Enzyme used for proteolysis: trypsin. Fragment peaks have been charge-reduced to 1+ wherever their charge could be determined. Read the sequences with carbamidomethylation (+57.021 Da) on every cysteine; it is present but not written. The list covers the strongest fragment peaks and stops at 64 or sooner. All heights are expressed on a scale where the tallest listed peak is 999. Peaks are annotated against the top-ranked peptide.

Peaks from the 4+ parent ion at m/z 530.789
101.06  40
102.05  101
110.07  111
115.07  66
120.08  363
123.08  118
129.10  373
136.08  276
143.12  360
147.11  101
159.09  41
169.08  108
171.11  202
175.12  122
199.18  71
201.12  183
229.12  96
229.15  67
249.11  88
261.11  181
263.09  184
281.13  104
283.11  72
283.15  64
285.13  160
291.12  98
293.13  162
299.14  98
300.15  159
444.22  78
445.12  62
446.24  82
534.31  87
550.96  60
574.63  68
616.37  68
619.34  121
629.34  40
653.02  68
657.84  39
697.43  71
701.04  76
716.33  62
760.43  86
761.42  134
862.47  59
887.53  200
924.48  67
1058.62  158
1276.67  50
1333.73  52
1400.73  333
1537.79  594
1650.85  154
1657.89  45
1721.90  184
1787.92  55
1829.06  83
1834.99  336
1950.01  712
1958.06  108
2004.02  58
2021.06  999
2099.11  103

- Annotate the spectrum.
  175.12,y1+ +R
534.31,y4+ +M(ox)LV
761.42,y6+ +NI
924.48,y7+ +Y
619.34,y10++ +ANK
1400.73,y11+ +Y
1537.79,y12+ +H
1650.85,y13+ +L
550.96,y13+++
1721.90,y14+ +A
574.63,y14+++
1834.99,y15+ +I
1950.01,y16+ +D
2021.06,y17+ +A
171.11,b2+ +VA
697.43,y6-CH4SO+
2004.02,y17-NH3+
143.12,a2+
201.12,internal-DI-CO
229.12,internal-DI
300.15,internal-ADI
110.07,imm H
136.08,imm Y

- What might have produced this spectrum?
  1. VADIALHYANKYNIM(ox)LVR - confident

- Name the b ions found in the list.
  b2.

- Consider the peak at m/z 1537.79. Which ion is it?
  m/z 1537.79 = y12+; the last 12 residues (HYANKYNIMLVR), charge 1+.